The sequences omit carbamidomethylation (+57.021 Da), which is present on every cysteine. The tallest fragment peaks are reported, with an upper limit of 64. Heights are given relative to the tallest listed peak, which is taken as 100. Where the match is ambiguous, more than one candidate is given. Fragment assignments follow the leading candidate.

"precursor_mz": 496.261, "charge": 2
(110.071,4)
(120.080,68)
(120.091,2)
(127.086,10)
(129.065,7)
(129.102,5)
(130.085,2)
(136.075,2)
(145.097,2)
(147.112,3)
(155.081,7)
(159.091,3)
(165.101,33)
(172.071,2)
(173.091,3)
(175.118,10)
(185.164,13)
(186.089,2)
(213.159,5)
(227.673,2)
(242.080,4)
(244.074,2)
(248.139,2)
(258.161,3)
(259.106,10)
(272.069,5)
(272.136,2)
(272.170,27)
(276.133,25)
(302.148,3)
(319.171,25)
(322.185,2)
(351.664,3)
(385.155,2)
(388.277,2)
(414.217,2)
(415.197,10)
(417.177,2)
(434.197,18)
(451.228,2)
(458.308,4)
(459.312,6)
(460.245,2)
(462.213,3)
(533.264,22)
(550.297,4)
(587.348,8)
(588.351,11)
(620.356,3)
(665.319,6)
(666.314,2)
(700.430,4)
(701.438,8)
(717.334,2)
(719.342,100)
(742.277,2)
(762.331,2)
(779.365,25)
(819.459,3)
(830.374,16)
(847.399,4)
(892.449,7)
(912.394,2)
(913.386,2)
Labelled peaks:
175.12: y1+
322.19: y2+
451.23: y3+
550.30: y4+
665.32: y5+
779.37: y6+
892.45: y7+
213.16: b2+
533.26: y4-NH3+
185.16: a2+
120.08: imm F
Shortlist:
1) VLNDVEFR: confident, 99%
Mods: none | Chemical formula: C44H70N12O14 | Monoisotopic mass: 990.5134 Da | Intensity explained: 28% | Bond coverage: 7 of 7 | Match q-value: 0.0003 | Protein's organism: Homo sapiens | Observed mass: 990.507 Da | Cleavage: one end was not made by the enzyme | Residues the ladder does not order: none

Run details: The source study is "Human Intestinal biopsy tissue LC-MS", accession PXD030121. Sample from Homo sapiens. The sample: material: colon biopsy tissue; clinical group: severe ulcerative colitis; treatment: none (no infliximab history). Proteolysis: trypsin. Fragment spectra were generated by HCD and measured on Orbitrap Exploris 480.